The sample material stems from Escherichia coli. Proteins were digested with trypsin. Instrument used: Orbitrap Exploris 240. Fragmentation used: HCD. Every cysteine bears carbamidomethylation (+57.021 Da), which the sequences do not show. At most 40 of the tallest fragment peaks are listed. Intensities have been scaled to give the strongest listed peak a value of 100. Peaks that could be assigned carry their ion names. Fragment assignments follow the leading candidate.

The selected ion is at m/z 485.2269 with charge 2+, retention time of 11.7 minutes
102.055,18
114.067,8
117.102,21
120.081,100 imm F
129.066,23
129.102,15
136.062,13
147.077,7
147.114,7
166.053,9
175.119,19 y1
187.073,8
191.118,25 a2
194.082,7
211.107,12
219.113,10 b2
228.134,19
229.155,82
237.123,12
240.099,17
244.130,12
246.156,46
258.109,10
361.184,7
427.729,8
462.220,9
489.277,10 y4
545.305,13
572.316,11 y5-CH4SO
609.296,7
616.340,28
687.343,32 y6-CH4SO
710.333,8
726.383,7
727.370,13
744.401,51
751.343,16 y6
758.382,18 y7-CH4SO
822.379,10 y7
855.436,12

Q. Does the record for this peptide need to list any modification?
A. Yes, it is modified: oxidation on M4.

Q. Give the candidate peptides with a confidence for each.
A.
#1 FADM[Oxidation]TNVR (secure, 99%)

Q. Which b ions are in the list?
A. b2.

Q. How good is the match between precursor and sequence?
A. A theoretical m/z of 485.2266 puts the error at +0.7 ppm.

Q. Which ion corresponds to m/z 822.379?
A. It is y7 at m/z 822.379: the last 7 residues (ADMTNVR), charge 1+.

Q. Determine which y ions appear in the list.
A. y1, y4, y6 and y7.